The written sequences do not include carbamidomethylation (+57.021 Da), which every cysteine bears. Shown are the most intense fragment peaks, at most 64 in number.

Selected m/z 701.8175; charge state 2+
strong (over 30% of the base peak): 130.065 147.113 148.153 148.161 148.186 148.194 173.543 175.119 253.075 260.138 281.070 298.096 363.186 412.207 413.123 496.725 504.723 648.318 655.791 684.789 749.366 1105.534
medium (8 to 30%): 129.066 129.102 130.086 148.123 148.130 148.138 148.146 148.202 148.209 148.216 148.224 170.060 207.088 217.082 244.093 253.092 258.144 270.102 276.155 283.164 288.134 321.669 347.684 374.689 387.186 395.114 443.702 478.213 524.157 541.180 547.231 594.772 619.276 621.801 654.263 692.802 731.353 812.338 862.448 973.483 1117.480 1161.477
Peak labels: 298.096 (b2+), 363.186 (y3+), 413.123 (b3+), 1105.534 (y10+), 648.318 (y6+), 749.366 (y7+), 147.113 (y1+), 621.801 (y11++), 130.086 (y1-NH3+), 541.180 (b4+), 129.102 (y1-H2O+), 478.213 (y4+), 258.144 (y2-H2O+), 270.102 (a2+), 524.157 (b4-NH3+), 862.448 (y8+), 812.338 (b7+), 395.114 (b3-H2O+), 654.263 (b5+), 276.155 (y2+), 387.186 (internal TGLD), 973.483 (y9-NH3+), 731.353 (y7-H2O+)
Suggested sequence: CHDQLTGLDSEK [99%]
Chemical formula: C56H91N17O23S
Precursor error: +0.7 ppm
Share of listed intensity explained: 39%
Backbone bonds with an ion: 11 of 11
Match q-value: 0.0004
Source protein: Kinesin-like protein KIF1C (KIF1C, O43896)
Taxon: Homo sapiens
Observed mass: 1401.620 Da

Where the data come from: The enzyme used for digestion was trypsin. Measured on Orbitrap Fusion.